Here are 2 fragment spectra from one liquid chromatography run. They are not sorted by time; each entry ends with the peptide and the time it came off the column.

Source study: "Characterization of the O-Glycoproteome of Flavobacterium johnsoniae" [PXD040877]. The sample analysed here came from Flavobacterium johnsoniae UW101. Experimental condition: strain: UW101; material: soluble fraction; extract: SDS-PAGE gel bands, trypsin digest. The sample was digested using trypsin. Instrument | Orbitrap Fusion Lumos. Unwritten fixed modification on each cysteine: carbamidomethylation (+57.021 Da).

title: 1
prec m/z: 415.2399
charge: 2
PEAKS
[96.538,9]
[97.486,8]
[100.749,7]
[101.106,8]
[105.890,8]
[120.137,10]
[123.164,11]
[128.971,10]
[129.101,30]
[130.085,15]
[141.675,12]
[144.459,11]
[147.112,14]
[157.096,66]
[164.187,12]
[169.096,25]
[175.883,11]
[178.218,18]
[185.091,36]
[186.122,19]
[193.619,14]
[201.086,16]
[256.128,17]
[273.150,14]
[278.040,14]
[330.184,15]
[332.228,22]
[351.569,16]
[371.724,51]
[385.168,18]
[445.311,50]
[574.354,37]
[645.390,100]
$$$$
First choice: SPAEIGKK
Probability: 99%
Assignments: 645.39 y6, 157.10 a2, 371.72 y7(2+), 445.31 y4, 574.35 y5, 185.09 b2, 129.10 y1-H2O, 169.10 int. PA, 332.23 y3, 186.12 int. GK, 385.17 b4, 256.13 b3, 201.09 int. AE, 130.09 y1-NH3, 147.11 y1, 101.11 imm K
tR = 17.4 min

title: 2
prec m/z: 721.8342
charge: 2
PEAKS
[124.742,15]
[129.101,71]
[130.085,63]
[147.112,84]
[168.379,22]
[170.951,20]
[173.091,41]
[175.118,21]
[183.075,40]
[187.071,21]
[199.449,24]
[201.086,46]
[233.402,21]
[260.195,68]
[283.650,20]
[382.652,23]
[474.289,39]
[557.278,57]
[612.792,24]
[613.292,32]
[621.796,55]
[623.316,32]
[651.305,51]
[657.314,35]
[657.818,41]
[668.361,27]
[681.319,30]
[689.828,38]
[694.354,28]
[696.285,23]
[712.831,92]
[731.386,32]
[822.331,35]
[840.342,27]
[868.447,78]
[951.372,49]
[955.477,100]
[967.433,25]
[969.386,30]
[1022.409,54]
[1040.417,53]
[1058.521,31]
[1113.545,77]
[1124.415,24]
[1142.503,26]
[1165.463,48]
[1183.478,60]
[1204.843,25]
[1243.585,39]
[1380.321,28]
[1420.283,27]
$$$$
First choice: EAEGTSHQEAE(me)LK
Probability: 90%
Assignments: 955.48 y8, 712.83 precursor-H2O(2+), 147.11 y1, 868.45 y7, 1113.55 y10, 129.10 y1-H2O, 260.20 y2, 130.09 y1-NH3, 1183.48 b11, 557.28 y10(2+), 621.80 y11(2+), 1022.41 b10-H2O, 1040.42 b10, 951.37 b9-H2O, 1165.46 b11-H2O, 201.09 b2, 173.09 a2, 657.82 y12(2+)+i, 183.08 b2-H2O, 474.29 y4, 657.31 y12(2+), 822.33 b8-H2O, 613.29 y11-H2O(2+)+i, 731.39 y6, 969.39 b9, 840.34 b8, 612.79 y11-H2O(2+), 187.07 int. EG
tR = 20.0 min